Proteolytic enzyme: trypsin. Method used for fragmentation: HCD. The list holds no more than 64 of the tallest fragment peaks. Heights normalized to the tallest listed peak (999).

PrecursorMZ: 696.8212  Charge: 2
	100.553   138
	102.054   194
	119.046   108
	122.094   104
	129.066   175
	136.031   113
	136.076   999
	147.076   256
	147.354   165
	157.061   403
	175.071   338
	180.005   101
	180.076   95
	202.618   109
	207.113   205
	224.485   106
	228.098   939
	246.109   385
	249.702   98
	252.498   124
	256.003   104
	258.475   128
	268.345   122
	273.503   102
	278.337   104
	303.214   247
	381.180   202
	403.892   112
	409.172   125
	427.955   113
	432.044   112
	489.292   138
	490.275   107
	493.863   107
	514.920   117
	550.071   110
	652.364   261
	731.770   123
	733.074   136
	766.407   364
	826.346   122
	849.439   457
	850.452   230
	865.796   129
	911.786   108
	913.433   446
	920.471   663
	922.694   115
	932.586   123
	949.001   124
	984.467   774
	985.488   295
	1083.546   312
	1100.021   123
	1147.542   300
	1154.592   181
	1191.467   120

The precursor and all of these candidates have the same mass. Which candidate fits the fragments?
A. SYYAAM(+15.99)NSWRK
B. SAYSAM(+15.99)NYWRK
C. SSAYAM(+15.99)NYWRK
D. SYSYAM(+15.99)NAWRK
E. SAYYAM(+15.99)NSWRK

C, i.e. SSAYAM(+15.99)NYWRK.

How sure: 99%
Marked peaks:
immonium Y: 136.076
b3-H2O: 228.098
y7: 984.467
y7-CH4SO: 920.471
y6-CH4SO: 849.439
y6: 913.433
b2-H2O: 157.061
b3: 246.109
y5: 766.407
b2: 175.071
y8: 1147.542
y4: 652.364
a2: 147.076
y2: 303.214
a4: 381.180
y3: 489.292
b4: 409.172